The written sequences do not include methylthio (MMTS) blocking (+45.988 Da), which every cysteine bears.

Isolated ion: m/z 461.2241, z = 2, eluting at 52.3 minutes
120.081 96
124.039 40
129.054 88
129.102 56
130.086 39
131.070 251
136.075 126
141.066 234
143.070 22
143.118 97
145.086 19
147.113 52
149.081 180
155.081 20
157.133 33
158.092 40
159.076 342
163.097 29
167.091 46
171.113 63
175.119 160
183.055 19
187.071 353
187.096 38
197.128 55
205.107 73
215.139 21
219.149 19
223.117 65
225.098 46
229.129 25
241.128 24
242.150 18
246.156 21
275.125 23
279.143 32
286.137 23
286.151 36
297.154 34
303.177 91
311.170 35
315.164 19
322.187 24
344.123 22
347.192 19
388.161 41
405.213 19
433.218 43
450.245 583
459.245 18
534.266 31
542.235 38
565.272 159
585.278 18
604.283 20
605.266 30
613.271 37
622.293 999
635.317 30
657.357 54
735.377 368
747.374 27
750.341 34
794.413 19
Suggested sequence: GEIGDFGAR
Reliability: 0.99
Other possibilities: -
PTMs: none | Calculated mass: 920.4352 Da | Matched intensity: 62% | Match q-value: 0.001 | Measured neutral mass: 920.434 Da | Residues whose order the peaks leave open: G1-E2
Fragment annotation:
622.293,y6+
450.245,y4+
735.377,y7+
187.071,b2+
159.076,a2+
175.119,y1+
565.272,y5+
143.118,int IG-CO
120.081,immonium F
303.177,y3+
171.113,int IG
433.218,y4-NH3+
158.092,y1-NH3+
286.151,y3-NH3+
605.266,y6-NH3+
229.129,y2-NH3+
286.137,int IGD
246.156,y2+
604.283,y6-H2O+

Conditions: The analysed material came from Marchantia polymorpha. Cleaved with trypsin. The spectra come from Orbitrap Exploris 480, and fragmentation was by HCD.